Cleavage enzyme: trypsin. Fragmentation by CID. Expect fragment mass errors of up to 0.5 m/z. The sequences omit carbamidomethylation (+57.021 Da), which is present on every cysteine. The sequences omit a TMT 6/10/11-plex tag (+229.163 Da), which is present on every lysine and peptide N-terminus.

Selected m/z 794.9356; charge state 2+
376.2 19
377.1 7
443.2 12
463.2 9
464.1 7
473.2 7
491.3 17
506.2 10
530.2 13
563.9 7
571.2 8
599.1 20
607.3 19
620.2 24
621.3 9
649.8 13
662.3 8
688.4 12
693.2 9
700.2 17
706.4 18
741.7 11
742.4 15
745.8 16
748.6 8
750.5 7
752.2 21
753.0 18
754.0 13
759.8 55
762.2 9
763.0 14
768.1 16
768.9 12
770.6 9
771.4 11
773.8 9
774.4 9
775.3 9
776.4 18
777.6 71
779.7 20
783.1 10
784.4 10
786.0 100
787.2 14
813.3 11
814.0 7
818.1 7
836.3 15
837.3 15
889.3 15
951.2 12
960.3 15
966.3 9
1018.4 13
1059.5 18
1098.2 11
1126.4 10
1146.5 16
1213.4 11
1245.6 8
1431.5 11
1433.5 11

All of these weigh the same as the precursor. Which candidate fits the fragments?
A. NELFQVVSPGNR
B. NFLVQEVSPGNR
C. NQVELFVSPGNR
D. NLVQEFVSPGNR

Option: C; peptide: NQVELFVSPGNR.

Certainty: secure
Explained peaks: 443.2 y4, 530.2 y5, 571.2 b3, 700.2 b4, 776.4 y7, 786.0 prec-H2O^2, 813.3 b5, 889.3 y8, 960.3 b6, 1018.4 y9, 1059.5 b7, 1146.5 b8, 1245.6 y11